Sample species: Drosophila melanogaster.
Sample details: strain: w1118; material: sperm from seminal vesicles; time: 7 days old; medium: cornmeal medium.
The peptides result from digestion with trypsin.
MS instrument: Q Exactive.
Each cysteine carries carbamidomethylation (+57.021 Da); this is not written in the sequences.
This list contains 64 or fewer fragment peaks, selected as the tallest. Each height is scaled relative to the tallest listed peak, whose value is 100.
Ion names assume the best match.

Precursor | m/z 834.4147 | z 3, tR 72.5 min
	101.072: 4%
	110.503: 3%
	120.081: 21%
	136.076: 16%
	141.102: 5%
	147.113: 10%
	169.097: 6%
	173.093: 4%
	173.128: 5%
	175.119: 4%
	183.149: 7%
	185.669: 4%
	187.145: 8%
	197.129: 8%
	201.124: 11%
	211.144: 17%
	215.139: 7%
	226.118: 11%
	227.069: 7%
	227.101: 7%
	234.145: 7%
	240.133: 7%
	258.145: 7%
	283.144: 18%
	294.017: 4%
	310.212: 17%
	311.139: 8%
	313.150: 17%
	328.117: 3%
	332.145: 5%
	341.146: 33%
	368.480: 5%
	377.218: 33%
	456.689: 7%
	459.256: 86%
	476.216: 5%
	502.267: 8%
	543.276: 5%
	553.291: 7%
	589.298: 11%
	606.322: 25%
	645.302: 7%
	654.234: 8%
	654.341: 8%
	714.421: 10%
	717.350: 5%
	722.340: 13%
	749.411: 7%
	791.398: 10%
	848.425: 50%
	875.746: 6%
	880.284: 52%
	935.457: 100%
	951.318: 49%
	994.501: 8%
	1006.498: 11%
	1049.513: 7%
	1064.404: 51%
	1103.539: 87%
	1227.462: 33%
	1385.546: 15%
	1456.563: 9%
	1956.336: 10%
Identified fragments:
y1 147.113
y2 234.145
y4 459.256
y5 606.322
y7 791.398
y8 848.425
y9 935.457
y10 1006.498
y11 1103.539
y14²⁺ 722.340
b2 201.124
b3 258.145
b5 502.267
b7 714.421
y3-NH3²⁺ 173.093
y5-NH3 589.298
y6-NH3 717.350
y11-H2O²⁺ 543.276
b3-H2O 240.133
a2 173.128
int PA-CO 141.102
int PA 169.097
int PL-CO 183.149
int PL 211.144
int PQ 226.118
int PE 227.101
int PLV 310.212
int PQS 313.150
int PEN 341.146
int PLVQDT 654.341
immonium Q 101.072
immonium F 120.081
What it could be:
  ISGFPLVQDTPENPASGGQFPQSK (prob. 99%)
Modifications: none
Molecular formula: C111H169N29O37
Cleavages seen: 14 of 23
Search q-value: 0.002
Source protein: Dynein-1, subspecies f (Dhc98D, Q9VAV5)
Residues: 2925-2948
Order not shown by the fragments: I1-S2, F4-P5, L6-V7, Q8-T10, P11-N13, G18-Q19, P21-Q22